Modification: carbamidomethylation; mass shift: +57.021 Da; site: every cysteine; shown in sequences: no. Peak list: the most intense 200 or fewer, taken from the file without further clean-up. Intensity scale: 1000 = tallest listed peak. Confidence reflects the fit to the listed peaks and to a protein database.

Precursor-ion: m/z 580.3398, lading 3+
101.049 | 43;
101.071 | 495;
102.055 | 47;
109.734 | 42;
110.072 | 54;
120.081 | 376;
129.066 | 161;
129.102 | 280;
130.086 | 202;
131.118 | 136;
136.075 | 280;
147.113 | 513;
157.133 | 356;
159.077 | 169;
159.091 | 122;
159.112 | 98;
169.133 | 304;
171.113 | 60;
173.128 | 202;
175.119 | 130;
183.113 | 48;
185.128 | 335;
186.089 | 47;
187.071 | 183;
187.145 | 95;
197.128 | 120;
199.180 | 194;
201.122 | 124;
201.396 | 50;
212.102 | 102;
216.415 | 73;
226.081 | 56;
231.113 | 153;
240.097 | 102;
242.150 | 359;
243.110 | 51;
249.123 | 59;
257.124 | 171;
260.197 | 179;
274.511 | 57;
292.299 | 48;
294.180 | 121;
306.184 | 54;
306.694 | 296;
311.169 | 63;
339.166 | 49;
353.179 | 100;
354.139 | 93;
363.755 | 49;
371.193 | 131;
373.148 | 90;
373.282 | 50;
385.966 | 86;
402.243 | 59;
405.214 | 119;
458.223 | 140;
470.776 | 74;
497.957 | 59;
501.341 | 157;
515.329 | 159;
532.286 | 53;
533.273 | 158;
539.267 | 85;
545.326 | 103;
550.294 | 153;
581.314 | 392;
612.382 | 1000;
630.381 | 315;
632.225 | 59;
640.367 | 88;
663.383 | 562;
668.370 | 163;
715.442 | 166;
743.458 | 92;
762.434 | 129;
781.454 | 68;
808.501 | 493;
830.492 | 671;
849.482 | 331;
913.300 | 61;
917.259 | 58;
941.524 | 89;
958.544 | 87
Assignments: 147.113: y(1), 260.197: y(2), 373.282: y(3), 187.145: y(3) 2+, 501.341: y(4), 630.381: y(5), 743.458: y(6), 830.492: y(7), 958.544: y(8), 185.128: b(2), 668.370: b(7), 781.454: b(8), 129.102: y(1)-H2O, 130.086: y(1)-NH3, 612.382: y(5)-H2O, 306.694: y(5)-H2O 2+, 941.524: y(8)-NH3, 470.776: y(8)-H2O 2+, 157.133: a(2), 243.110: QGG internal, 353.179: IEQ-H2O internal, 371.193: IEQ internal, 458.223: QSIE internal, 101.071: Q immonium, 102.055: E immonium
Best match: ALIQQGGLQSIEQLIK
Match confidence: 0.99
Precursor mass error: -0.8 ppm | Intensity explained: 43% | Bonds covered: 10 of 15 | Species: Danio rerio | Precursor neutral mass: 1737.998 Da | Order taken from the database: A1-L2, I3-G7

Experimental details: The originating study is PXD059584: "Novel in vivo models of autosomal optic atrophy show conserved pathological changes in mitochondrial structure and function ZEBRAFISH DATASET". The analysed material came from Danio rerio. Digestion of the proteins employed trypsin. Source instrument: Q Exactive. Peaks come from MaxQuant's processed lists, in which most multiply charged fragments are given as 1+.